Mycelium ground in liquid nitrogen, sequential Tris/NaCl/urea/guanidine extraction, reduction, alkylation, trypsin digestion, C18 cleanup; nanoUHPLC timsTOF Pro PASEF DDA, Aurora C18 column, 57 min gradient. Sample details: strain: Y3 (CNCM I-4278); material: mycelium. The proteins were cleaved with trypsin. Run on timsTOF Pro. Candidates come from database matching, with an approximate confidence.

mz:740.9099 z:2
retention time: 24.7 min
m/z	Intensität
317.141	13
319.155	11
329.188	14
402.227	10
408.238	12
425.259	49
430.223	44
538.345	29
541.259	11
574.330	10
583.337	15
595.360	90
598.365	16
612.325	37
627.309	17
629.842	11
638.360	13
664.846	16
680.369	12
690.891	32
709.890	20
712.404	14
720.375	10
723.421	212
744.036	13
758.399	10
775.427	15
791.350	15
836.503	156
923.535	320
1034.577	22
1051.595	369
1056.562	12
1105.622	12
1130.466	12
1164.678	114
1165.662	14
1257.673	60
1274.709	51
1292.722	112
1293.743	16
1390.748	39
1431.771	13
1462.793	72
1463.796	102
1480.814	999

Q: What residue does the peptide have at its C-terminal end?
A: Arginine, i.e. R.

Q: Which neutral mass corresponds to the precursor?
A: (m/z − 1.00728) × 2 = 1479.805 Da.

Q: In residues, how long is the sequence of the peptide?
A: 13 residues.

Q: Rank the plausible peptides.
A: {"TSQLQSLQGLHLR": 0.99}

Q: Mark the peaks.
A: 317.141 = b3; 425.259 = y3; 430.223 = b4; 538.345 = y4; 541.259 = b5-NH3; 574.330 = y10-NH3^2; 595.360 = y5; 627.309 = b6-H2O; 638.360 = y11-NH3^2; 723.421 = y6; 758.399 = b7; 836.503 = y7; 923.535 = y8; 1034.577 = y9-NH3; 1051.595 = y9; 1056.562 = b10; 1164.678 = y10; 1292.722 = y11; 1480.814 = p